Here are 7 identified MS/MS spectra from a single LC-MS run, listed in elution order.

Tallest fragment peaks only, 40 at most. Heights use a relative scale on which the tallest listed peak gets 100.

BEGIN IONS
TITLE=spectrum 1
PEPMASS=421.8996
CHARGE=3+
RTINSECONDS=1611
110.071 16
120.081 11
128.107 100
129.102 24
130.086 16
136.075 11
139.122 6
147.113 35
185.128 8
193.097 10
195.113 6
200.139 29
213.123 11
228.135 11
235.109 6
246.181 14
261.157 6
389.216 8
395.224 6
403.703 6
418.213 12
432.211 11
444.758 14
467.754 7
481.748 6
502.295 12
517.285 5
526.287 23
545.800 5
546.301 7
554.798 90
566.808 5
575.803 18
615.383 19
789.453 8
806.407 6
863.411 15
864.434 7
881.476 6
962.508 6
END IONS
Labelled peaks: 147.113 (y1+ +K) | 246.181 (y2+ +V) | 546.301 (y4+ +YH) | 395.224 (y6++ +SR) | 444.758 (y7++ +V) | 526.287 (y8++ +Y) | 554.798 (y9++ +G) | 213.123 (b2+ +[Acetyl]-LG) | 129.102 (y1-H2O+) | 130.086 (y1-NH3+) | 517.285 (y8-H2O++) | 195.113 (b2-H2O+) | 128.107 (a1+) | 185.128 (a2+) | 110.071 (H immonium) | 136.075 (Y immonium)
Call: [Acetyl]-LGYVSRYHVK (confidence 99%)
From protein: Eukaryotic translation initiation factor 3 subunit D (EIF3D, O15371) | Measured neutral mass: 1262.677 Da

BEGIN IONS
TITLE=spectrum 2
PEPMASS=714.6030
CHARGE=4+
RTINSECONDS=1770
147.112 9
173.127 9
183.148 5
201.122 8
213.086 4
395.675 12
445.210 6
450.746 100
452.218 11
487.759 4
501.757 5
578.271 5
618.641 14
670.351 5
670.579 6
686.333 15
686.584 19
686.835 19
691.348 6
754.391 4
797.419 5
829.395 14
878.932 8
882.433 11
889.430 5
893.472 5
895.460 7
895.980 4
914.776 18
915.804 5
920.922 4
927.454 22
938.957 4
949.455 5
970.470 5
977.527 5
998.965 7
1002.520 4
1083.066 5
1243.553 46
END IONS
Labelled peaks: 147.112 (y1+ +K) | 829.395 (y15++) | 878.932 (y16++ +V) | 927.454 (y17++ +P) | 618.641 (y17+++) | 882.433 (y24+++) | 914.776 (y25+++ +P) | 686.333 (y25++++) | 691.348 (b6+) | 452.218 (b8++ +PD) | 501.757 (b9++ +V) | 895.460 (y17-CH4SO++) | 183.148 (a2+) | 686.584 (y25++++ iso1) | 686.835 (y25++++ iso2)
Call: LPNQTHPDVPVGDESQARVLHM[Oxidation]VGDK (confidence 90%)
From protein: Serine--tRNA ligase, mitochondrial (SARS2, Q9NP81) | Measured neutral mass: 2854.383 Da

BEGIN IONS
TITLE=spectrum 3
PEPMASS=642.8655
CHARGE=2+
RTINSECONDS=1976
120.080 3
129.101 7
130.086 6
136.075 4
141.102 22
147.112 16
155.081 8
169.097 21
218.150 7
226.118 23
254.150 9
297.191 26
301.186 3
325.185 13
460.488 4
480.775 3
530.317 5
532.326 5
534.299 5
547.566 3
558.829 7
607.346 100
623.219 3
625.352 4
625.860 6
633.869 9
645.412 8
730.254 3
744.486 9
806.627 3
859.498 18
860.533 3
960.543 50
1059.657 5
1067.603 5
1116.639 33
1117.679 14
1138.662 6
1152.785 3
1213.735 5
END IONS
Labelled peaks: 147.112 (y1+ +K) | 218.150 (y2+ +A) | 532.326 (y5+ +RSA) | 645.412 (y6+ +L) | 744.486 (y7+ +V) | 859.498 (y8+ +D) | 960.543 (y9+ +T) | 480.775 (y9++) | 530.317 (y10++ +V) | 1116.639 (y11+ +G) | 558.829 (y11++) | 607.346 (y12++ +P) | 169.097 (b2+ +AP) | 226.118 (b3+ +G) | 325.185 (b4+ +V) | 1067.603 (b11+) | 534.299 (b11++) | 129.101 (y1-H2O+) | 130.086 (y1-NH3+) | 141.102 (a2+) | 297.191 (a4+) | 633.869 (precursor-H2O++) | 155.081 (internal PG) | 254.150 (internal PGV)
Call: APGVTDVLRSAAK (confidence 99%)
From protein: Interferon-induced protein with tetratricopeptide repeats 2 (IFIT2, P09913) | Measured neutral mass: 1283.716 Da

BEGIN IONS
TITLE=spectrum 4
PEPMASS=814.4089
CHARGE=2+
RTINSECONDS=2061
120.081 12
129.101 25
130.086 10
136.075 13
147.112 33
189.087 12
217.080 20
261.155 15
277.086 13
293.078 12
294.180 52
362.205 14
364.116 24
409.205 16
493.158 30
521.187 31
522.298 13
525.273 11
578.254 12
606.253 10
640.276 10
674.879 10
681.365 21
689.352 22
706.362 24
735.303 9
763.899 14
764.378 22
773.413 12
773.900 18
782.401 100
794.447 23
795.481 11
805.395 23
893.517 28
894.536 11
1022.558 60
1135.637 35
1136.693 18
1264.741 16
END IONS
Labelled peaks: 147.112 (y1+ +K) | 261.155 (y2+ +N) | 362.205 (y3+ +T) | 681.365 (y5+ +RY) | 794.447 (y6+ +L) | 893.517 (y7+ +V) | 1022.558 (y8+ +E) | 1135.637 (y9+ +L) | 706.362 (y11++ +M[Oxidation]E) | 217.080 (b2+ +TD) | 364.116 (b3+ +M[Oxidation]) | 493.158 (b4+ +E) | 129.101 (y1-H2O+) | 130.086 (y1-NH3+) | 189.087 (a2+) | 782.401 (precursor-CH4SO++) | 805.395 (precursor-H2O++) | 277.086 (internal M[Oxidation]E) | 136.075 (Y immonium)
Call: TDM[Oxidation]ELEVLRYTNK (confidence 90%)
From protein: Xaa-Pro dipeptidase (PEPD, P12955) | Measured neutral mass: 1626.803 Da

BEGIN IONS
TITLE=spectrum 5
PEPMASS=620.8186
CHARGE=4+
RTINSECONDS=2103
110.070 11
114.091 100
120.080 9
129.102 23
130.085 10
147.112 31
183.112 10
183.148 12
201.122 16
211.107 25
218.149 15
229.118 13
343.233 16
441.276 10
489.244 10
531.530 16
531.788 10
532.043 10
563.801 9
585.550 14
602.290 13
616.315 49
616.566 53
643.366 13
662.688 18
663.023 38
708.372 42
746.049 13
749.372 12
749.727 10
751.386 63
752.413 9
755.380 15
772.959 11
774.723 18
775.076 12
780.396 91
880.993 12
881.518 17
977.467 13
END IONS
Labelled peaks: 147.112 (y1+ +K) | 218.149 (y2+ +A) | 643.366 (y11++) | 662.688 (y18+++) | 708.372 (y19+++ +H) | 531.530 (y19++++) | 751.386 (y20+++ +E) | 780.396 (y21+++ +S) | 585.550 (y21++++) | 229.118 (b2+ +[Acetyl]-VS) | 129.102 (y1-H2O+) | 130.085 (y1-NH3+) | 211.107 (b2-H2O+) | 114.091 (a1+) | 201.122 (a2+) | 616.315 (precursor-H2O++++) | 616.566 (precursor-NH3++++) | 110.070 (H immonium) | 120.080 (F immonium) | 663.023 (y18+++ iso1)
Call: [Acetyl]-VSEHSGGRDLDSLHRFVLSQAK (confidence 90%)
From protein: Thioredoxin domain-containing protein 5 (TXNDC5, Q8NBS9) | Measured neutral mass: 2479.245 Da

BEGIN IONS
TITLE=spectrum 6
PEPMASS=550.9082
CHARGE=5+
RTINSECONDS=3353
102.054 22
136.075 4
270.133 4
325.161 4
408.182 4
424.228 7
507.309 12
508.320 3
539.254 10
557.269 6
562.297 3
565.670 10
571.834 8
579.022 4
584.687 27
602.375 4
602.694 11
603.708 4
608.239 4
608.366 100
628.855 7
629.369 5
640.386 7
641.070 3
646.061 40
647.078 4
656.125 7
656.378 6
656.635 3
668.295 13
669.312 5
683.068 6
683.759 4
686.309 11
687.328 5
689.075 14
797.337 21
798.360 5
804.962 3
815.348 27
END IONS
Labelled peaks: 507.309 (y9++) | 571.834 (y10++ +E) | 628.855 (y11++ +N) | 584.687 (y15+++) | 608.366 (y16+++ +A) | 646.061 (y17+++ +I) | 689.075 (y18+++ +E) | 557.269 (b5+) | 686.309 (b6+ +E) | 815.348 (b7+ +E) | 408.182 (b7++) | 325.161 (b3-H2O+) | 424.228 (b4-H2O+) | 539.254 (b5-H2O+) | 270.133 (b5-H2O++) | 668.295 (b6-H2O+) | 797.337 (b7-H2O+) | 102.054 (a1+)
Call: EGRVDEEIALRIINEGAAILRREK (confidence 90%)
From protein: Serine/threonine-protein phosphatase 2B catalytic subunit beta isoform (PPP3CB, P16298) | Measured neutral mass: 2749.505 Da

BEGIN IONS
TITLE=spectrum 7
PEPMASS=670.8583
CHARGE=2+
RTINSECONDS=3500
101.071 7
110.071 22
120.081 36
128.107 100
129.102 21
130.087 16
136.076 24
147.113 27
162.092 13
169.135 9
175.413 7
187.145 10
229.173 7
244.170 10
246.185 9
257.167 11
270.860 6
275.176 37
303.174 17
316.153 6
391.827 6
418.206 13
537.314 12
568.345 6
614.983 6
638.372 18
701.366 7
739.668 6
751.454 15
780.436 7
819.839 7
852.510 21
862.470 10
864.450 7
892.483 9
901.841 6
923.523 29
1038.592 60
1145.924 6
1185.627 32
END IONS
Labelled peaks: 147.113 (y1+ +K) | 246.185 (y2+ +V) | 537.314 (y4+ +QY) | 751.454 (y6+ +LT) | 923.523 (y8+ +AT) | 1185.627 (y10+ +FD) | 303.174 (b2+ +[Acetyl]-LF) | 418.206 (b3+ +D) | 129.102 (y1-H2O+) | 130.087 (y1-NH3+) | 128.107 (a1+) | 275.176 (a2+) | 101.071 (Q immonium) | 120.081 (F immonium) | 136.076 (Y immonium)
Call: [Acetyl]-LFDATLTQYVK (confidence 99%)
From protein: Tetratricopeptide repeat protein 38 (TTC38, Q5R3I4) | Measured neutral mass: 1339.702 Da

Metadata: The sample analysed here came from Homo sapiens. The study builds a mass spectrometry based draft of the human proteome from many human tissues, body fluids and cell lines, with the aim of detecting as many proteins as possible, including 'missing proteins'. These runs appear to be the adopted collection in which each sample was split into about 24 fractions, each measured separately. Enzyme: trypsin. Which fragmentation method? HCD.